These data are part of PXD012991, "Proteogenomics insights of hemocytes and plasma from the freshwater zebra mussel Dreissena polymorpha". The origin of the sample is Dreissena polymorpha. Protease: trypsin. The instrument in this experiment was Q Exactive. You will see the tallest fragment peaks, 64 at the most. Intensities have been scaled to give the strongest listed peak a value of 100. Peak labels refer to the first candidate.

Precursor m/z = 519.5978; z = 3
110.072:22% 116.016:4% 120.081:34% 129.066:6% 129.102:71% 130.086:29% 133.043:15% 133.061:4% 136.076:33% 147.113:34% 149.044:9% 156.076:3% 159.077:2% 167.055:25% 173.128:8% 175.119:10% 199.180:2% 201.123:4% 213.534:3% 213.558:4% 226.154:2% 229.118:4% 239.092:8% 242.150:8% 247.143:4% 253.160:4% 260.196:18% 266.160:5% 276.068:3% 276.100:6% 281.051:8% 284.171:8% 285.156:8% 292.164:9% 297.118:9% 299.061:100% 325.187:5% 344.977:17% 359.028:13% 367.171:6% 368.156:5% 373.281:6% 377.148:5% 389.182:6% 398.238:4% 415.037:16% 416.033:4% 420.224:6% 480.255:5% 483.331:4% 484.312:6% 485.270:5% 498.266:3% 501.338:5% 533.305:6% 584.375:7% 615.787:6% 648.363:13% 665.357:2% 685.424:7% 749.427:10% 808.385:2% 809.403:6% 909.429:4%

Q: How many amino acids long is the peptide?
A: It has 13 residues.

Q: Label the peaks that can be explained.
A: y1 +K 147.11; y2 +L 260.20; y3 +I 373.28; y4 +Q 501.34; y6 +TM(+15.99) 749.43; b2 +YK 292.16; b4 +GA 420.22; b5 +I 533.31; y1-H2O 129.10; y1-NH3 130.09; y4-H2O 483.33; y4-NH3 484.31; y5-CH4SO 584.38; y6-CH4SO 685.42; parent-CH4SO³⁺ 498.27; int GAI 242.15; int TM(+15.99)Q 377.15; int M(+15.99)QI 389.18; imm. C(cam) 133.04; imm. Y 136.08

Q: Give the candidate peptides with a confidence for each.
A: YKGAIDC(+57.02)TM(+15.99)QILK 99%

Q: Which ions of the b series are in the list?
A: b2, b4 and b5.

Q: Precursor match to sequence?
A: Referenced to the computed m/z of 519.5986, the error is -1.5 ppm.

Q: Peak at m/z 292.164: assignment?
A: The peak at m/z 292.164 belongs to b2, i.e. the first 2 residues (YK), charge 1+.

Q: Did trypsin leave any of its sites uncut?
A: The peptide has 1, after K2.